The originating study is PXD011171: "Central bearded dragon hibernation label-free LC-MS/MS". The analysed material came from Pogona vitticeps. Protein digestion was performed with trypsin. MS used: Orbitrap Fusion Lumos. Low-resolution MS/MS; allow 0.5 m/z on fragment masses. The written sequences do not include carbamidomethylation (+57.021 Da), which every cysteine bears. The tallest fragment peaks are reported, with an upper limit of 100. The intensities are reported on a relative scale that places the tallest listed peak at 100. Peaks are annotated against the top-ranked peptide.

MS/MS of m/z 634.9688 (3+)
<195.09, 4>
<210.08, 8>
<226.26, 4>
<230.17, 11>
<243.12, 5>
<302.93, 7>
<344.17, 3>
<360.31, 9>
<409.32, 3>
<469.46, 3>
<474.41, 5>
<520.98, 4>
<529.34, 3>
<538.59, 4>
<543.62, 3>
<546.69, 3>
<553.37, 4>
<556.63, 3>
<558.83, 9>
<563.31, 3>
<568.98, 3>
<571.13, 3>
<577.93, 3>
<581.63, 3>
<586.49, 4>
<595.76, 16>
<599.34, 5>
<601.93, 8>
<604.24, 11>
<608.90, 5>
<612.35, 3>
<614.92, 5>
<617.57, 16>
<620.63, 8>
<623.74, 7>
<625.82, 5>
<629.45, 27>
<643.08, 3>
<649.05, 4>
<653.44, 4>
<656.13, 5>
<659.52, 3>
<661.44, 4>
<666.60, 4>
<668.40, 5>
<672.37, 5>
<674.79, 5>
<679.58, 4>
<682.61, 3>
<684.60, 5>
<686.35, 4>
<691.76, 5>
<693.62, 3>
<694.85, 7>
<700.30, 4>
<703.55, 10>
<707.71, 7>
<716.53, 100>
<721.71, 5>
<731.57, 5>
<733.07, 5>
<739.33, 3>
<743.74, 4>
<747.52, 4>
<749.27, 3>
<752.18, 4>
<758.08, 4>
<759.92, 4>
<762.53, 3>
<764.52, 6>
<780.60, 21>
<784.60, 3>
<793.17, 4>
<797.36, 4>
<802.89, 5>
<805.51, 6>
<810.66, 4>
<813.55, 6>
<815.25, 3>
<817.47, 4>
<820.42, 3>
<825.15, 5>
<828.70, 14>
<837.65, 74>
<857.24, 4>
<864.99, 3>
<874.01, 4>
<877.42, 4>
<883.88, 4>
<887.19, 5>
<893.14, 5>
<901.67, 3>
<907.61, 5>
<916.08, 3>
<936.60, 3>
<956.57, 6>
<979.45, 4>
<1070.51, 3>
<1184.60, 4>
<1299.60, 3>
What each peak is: {"y4": 604.24, "y5^2": 360.31, "y11^2": 716.53, "y12^2": 780.60, "y13^2": 837.65, "y13^3": 558.83, "b2": 230.17, "b3": 344.17, "b8": 956.57, "b10": 1184.60, "b11": 1299.60, "y13-H2O^2": 828.70, "y14-H2O^3 or y14-NH3^3": 595.76, "parent-H2O^3": 629.45}
Sequence: TQNKPEEELDDWSRR
Certainty: very high
Modified residues: none
Elemental formula: C79H123N25O30
Protein match: LIM domain-binding protein 3 isoform X1 (LDB3, A0A6J0ULN4)
Residues: 265-279
Residues whose order the peaks leave open: T1-Q2, P5-E8, L9-D10, W12-R15